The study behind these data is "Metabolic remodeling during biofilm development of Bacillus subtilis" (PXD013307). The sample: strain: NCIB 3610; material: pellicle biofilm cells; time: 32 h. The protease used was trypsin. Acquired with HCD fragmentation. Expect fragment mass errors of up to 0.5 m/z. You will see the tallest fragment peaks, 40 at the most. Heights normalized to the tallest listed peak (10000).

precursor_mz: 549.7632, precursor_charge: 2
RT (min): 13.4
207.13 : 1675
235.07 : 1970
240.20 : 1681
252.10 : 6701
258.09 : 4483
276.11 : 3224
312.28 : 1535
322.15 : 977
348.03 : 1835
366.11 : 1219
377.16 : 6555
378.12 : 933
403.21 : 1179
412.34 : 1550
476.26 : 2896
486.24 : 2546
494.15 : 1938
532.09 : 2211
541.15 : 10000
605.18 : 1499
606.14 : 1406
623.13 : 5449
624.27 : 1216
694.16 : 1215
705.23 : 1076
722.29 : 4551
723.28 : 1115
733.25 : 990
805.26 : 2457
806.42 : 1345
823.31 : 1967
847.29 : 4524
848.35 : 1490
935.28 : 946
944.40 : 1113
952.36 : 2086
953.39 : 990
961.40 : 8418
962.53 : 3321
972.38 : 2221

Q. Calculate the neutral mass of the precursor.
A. The neutral mass is 1097.512 Da, from (m/z − 1.00728) × 2.

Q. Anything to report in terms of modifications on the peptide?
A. Negative.

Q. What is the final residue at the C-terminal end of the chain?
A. It is lysine (K).

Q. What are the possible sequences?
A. HNNQEVTEK 0.99

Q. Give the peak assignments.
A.
* 235.07 = b2-NH3
* 252.10 = b2
* 258.09 = y2-H2O
* 276.11 = y2
* 312.28 = b5++
* 348.03 = b3-H2O
* 366.11 = b3
* 377.16 = y3
* 378.12 = y3 isotope
* 412.34 = b7++
* 476.26 = y4
* 494.15 = b4
* 605.18 = y5 or b5-H2O
* 623.13 = b5
* 624.27 = b5 isotope
* 705.23 = b6-NH3
* 722.29 = b6
* 723.28 = b6 isotope
* 733.25 = y6
* 805.26 = b7-H2O
* 806.42 = b7-H2O isotope
* 823.31 = b7
* 847.29 = y7
* 848.35 = y7 isotope
* 935.28 = b8-NH3
* 944.40 = y8-NH3
* 952.36 = b8
* 953.39 = b8 isotope
* 961.40 = y8
* 962.53 = y8 isotope

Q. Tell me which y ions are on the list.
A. y2, y3, y4, y6, y7 and y8.

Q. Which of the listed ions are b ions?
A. b2, b3, b4, b5, b6, b7 and b8.

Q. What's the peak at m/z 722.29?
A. The peak at m/z 722.29 comes from b6, that is, the first 6 residues (HNNQEV), charge 1+.